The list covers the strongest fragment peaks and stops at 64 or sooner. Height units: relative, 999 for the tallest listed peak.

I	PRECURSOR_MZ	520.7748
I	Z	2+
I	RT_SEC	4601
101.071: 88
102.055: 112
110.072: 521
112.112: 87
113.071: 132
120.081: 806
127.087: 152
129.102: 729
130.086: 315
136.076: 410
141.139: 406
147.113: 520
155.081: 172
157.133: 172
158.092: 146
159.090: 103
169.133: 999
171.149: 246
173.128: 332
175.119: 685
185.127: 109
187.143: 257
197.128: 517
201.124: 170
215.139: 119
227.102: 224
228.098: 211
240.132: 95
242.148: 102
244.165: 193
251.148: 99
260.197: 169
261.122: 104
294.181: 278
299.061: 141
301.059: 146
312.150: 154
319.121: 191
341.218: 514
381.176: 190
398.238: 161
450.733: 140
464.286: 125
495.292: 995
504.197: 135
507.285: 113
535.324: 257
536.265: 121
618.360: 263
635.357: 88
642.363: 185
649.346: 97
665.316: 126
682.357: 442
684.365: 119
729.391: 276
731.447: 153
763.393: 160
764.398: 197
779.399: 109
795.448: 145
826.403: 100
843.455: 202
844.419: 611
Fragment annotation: 120.081 (Imm-F), 129.102 (y1-H2O), 130.086 (y1-NH3), 147.113 (y1), 228.098 (b3-H2O), 260.197 (y2), 464.286 (y4), 535.324 (y5), 618.360 (y6-CH4SO), 682.357 (y6), 731.447 (y7-CH4SO), 795.448 (y7)
Best hit: GSTLM(+15.99)AGFLK
Est. probability: 0.99
Close rivals: -
Modified residues: oxidation on M5 | Chemical formula: C46H77N11O14S | Precursor mass error: -2.1 ppm | Matched intensity: 25% | Cleavages seen: 6 of 9 | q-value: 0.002 | Source protein: Sodium/myo-inositol cotransporter (Slc5a3, Q9JKZ2) | Location: 297-306 | Measured neutral mass: 1039.535 Da

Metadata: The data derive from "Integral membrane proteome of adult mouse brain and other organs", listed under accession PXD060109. The biological material was derived from Mus musculus. The sample: genotype: wild type; material: kidney; extract: integral membrane fraction (carbonate-extracted); time: adult. The digestion used trypsin.